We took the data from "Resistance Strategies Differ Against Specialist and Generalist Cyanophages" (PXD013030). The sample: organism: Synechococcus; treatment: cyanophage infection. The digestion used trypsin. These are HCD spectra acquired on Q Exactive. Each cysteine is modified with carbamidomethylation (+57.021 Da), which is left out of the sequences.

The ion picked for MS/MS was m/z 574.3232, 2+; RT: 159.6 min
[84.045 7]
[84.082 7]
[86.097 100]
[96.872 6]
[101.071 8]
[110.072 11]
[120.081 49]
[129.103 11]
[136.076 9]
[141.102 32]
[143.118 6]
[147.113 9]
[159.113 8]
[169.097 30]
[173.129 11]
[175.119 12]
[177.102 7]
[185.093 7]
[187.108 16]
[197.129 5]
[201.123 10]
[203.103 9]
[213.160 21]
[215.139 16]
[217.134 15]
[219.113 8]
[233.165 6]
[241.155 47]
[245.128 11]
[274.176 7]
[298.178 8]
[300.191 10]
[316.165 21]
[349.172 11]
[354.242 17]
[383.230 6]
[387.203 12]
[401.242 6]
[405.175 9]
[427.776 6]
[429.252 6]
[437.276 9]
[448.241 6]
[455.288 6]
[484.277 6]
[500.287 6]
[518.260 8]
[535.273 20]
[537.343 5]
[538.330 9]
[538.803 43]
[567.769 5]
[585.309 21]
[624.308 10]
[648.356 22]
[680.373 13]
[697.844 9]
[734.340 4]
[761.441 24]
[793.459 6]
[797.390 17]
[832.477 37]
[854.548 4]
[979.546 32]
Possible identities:
- APFALLSVSDK, probability 0.99
Modified residues: none | Molecular formula: C53H86N12O16 | Precursor mass error: +2.9 ppm | Intensity explained: 61% | Bonds covered: 9 of 10 | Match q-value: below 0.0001 | Observed mass: 1146.632 Da | Residues whose order the peaks leave open: S9-D10
Marked peaks: immonium L/I at 86.097; immonium F at 120.081; y10++ at 538.803; y8 at 832.477; y9 at 979.546; a2 at 141.102; b2 at 169.097; y7 at 761.441; y6 at 648.356; b3 at 316.165; y5 at 535.273; int SV at 187.108; int PF-CO at 217.134; b4 at 387.203; y1-H2O at 129.103; int LS-CO at 173.129; int PF at 245.128; y3 at 349.172; int LS at 201.123; int LSV at 300.191; y1 at 147.113; int SV-CO at 159.113; int FA at 219.113; immonium K-NH3 at 84.082; b5 at 500.287; y4 at 448.241; int PFAL at 429.252